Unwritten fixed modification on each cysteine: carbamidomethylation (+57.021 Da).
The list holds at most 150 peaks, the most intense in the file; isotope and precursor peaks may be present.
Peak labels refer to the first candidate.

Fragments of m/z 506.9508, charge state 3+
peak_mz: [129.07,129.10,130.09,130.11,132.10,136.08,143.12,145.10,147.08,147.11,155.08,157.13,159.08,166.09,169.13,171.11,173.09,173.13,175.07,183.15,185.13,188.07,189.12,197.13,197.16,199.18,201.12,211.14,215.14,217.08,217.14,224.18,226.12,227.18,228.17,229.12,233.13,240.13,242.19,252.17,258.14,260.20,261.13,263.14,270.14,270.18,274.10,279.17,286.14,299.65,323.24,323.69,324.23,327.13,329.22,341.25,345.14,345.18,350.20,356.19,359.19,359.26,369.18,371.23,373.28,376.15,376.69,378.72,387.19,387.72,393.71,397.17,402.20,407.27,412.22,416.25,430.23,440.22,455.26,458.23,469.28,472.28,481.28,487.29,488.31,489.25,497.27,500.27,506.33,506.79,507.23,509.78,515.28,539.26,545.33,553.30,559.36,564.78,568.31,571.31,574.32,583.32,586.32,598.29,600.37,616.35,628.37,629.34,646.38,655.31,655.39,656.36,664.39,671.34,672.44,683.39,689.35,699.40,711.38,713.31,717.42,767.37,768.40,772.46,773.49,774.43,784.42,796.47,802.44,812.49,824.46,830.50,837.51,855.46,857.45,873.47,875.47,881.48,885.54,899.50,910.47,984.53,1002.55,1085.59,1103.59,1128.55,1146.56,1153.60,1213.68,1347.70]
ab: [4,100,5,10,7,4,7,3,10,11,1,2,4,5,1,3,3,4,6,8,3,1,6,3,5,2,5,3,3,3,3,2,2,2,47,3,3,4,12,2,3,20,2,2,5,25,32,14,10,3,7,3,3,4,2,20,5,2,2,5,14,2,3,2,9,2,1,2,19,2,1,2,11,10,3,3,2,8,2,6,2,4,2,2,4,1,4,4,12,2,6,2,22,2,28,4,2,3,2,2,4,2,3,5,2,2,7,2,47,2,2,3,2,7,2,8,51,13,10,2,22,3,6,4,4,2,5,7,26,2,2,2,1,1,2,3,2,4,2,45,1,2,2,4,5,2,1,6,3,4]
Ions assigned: 147.11 y1 +K, 260.20 y2 +I, 373.28 y3 +I, 488.31 y4 +D, 545.33 y5 +G, 646.38 y6 +T, 323.69 y6++, 717.42 y7 +A, 830.50 y8 +L, 1002.55 y10 +GD, 1103.59 y11 +T, 616.35 y12++ +K, 175.07 b2 +SS, 416.25 b4 +LK, 574.32 b6 +TG, 689.35 b7 +D, 345.18 b7++, 802.44 b8 +L, 873.47 b9 +A, 1146.56 b12 +TGD, 129.10 y1-H2O, 130.09 y1-NH3, 242.19 y2-H2O, 628.37 y6-H2O, 699.40 y7-H2O, 350.20 y7-H2O++, 812.49 y8-H2O, 984.53 y10-H2O, 1085.59 y11-H2O, 1213.68 y12-H2O, 270.14 b3-H2O, 500.27 b5-NH3, 671.34 b7-H2O, 784.42 b8-H2O, 855.46 b9-H2O, 1128.55 b12-H2O, 564.78 b12-H2O++, 147.08 a2, 774.43 a8, 274.10 internal-TGD, 286.14 internal-GDL, 329.22 internal-SLK, 345.14 internal-ATGD, 387.19 internal-TGDL, 402.20 internal-KTGD, 130.11 y1-H2O M+1
Peptide candidates:
1. SSLKTGDLATGDIIK 99%
Modified residues: none; Elemental formula: C65H115N17O24; Monoisotopic mass: 1517.8301 Da; Bonds covered: 13 of 14; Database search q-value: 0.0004; Source protein: Glutamate-rich WD repeat-containing protein 1 (grwd-1, Q9N393); Protein's organism: Caenorhabditis elegans; Neutral mass: 1517.831 Da

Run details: organism=Caenorhabditis elegans. The protein sample was treated with chymotrypsin for digestion.